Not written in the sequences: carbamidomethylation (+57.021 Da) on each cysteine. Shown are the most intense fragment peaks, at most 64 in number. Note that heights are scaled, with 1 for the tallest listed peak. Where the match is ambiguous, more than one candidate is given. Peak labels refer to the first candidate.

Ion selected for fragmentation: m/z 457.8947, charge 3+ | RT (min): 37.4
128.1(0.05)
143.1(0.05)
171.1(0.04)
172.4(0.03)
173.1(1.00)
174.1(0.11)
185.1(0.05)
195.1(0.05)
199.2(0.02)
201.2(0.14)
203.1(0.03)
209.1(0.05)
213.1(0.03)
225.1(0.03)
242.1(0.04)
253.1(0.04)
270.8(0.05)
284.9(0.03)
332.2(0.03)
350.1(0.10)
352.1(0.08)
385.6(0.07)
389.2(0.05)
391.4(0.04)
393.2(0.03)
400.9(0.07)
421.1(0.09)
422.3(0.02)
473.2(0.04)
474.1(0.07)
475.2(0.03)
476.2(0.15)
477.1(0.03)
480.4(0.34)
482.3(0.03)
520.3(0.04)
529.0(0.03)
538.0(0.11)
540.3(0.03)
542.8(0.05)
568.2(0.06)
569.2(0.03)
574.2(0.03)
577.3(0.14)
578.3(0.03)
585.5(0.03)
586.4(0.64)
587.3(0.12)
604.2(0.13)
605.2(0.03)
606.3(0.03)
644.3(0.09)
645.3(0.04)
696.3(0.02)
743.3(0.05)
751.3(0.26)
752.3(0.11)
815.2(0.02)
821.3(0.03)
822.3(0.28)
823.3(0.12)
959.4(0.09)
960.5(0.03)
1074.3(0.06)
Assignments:
mz,ion
185.1,y1
242.1,y2
389.2,y3
195.1,y3++
476.2,y4
604.2,y5
751.3,y6
822.3,y7
959.4,y8
480.4,y8++
1074.3,y9
538.0,y9++
586.4,y10++
201.2,b2
577.3,y10-H2O++
173.1,a2
477.1,y4 isotope
605.2,y5 isotope
752.3,y6 isotope
823.3,y7 isotope
960.5,y8 isotope
Potential peptides:
1. SIPDHAFQSFGR(+10.01) - 99%
PTMs: a heavy SILAC label on R12 | Error: +1.2 ppm | Backbone bonds with an ion: 10 of 11 | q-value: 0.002 | Measured neutral mass: 1370.662 Da | Stretches of unproven order: S1-I2

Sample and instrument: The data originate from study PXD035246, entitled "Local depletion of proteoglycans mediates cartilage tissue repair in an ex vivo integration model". Sample origin: Sus scrofa domesticus. Porcine articular cartilage explants were injured (cut) or left uninjured and cultured to study how damaged cartilage surfaces integrate. Newly synthesized proteins were labelled by pulsed SILAC (heavy arginine and lysine for 7 days after a light pre-culture) and the integration tissue was analysed by proteomics. Explants homogenized in Tris with inhibitors, reduced with DTT, alkylated with iodoacetamide, GuHCl resuspension, trypsin digestion, C18 SPE; nanoLC on 50 cm EASY-Spray C18, 60 min gradient, Orbitrap Fusion Lumos DDA with CID ion-trap MS2. Recorded for this sample: material: articular cartilage explant; medium: SILAC DMEM with 10% dialyzed FBS, heavy arginine and lysine. Digest: trypsin. Which instrument and fragmentation? Orbitrap Fusion Lumos and HCD. Fragment m/z values are accurate only to about 0.5.